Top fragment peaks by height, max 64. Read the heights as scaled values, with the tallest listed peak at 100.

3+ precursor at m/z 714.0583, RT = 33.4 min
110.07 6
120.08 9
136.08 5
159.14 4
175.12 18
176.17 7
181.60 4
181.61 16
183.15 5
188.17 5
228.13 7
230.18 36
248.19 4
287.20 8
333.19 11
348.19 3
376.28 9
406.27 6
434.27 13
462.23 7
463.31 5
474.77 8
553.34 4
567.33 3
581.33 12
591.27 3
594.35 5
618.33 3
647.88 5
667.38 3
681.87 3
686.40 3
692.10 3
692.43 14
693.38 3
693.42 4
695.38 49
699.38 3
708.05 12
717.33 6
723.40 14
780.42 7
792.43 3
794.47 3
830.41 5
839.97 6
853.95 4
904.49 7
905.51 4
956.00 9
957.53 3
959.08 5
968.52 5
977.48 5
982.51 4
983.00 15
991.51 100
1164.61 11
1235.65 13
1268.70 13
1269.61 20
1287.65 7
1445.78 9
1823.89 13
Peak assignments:
| m/z | ion |
|---|---|
| 120.08 | Imm-F |
| 175.12 | y1 |
| 333.19 | y3 |
| 406.27 | a2 |
| 434.27 | b2 |
| 462.23 | y4 |
| 474.77 | y6^2+ |
| 553.34 | a3 |
| 581.33 | b3 |
| 591.27 | y5 |
| 618.33 | y9^2+ |
| 667.38 | a4 |
| 695.38 | b4 |
| 708.05 | precursor-H2O^3+ |
| 723.40 | y11^2+ |
| 780.42 | y12^2+ |
| 792.43 | b5 |
| 839.97 | b11^2+ |
| 853.95 | y13^2+ |
| 904.49 | b12^2+ |
| 905.51 | b6 |
| 1164.61 | y8 |
| 1235.65 | y9 |
| 1445.78 | y11 |
Candidate sequences:
1) (+229.16)-GFFNPIASEK(+229.16)EEGTR - almost certain, 99%
Calculated monoisotopic mass: 2139.1366 Da | Precursor mass error: +7.7 ppm | Cleavages seen: 11 of 14 | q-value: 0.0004 | Protein: Small ribosomal subunit protein bS16 (rpsP, P0A7T5) | Taxon: Escherichia coli | Peptide ends: one end was not made by the enzyme

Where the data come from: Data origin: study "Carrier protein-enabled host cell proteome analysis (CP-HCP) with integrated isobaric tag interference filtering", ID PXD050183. Sample source (organism): Escherichia coli. Experimental condition: strain: DH5-alpha; material: cell lysate digest; medium: LB broth. Enzyme: trypsin. Acquisition: HCD on Orbitrap Fusion.